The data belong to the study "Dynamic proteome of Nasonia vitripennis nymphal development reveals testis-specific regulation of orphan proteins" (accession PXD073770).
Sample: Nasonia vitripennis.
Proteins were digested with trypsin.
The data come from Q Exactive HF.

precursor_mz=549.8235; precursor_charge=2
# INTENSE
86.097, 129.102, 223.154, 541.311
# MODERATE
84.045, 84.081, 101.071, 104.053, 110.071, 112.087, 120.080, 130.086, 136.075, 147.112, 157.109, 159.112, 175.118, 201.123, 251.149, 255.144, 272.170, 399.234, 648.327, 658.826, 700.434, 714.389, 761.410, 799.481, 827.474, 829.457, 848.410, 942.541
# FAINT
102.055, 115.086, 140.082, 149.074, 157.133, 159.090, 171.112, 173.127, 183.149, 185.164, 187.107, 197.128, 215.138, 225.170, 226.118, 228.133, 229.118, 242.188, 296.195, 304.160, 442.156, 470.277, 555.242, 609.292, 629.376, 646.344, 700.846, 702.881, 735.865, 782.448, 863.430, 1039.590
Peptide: RIEAPFIPR
Confidence: 0.99
Modified residues: none
Precursor error: -1.9 ppm
Matched intensity: 44%
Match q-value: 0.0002
Observed mass: 1097.632 Da
Peak assignments: 86.097 = imm(L/I), 541.311 = precursor-NH3(2+), 255.144 = y2-NH3, 175.118 = y1, 120.080 = imm(F), 827.474 = b7, 714.389 = b6, 942.541 = y8, 799.481 = a7, 272.170 = y2, 84.045 = imm(E-H2O), 112.087 = imm(R-NH3), 399.234 = b3, 829.457 = y7, 157.109 = y1-H2O, 629.376 = y5, 102.055 = imm(E), 470.277 = b4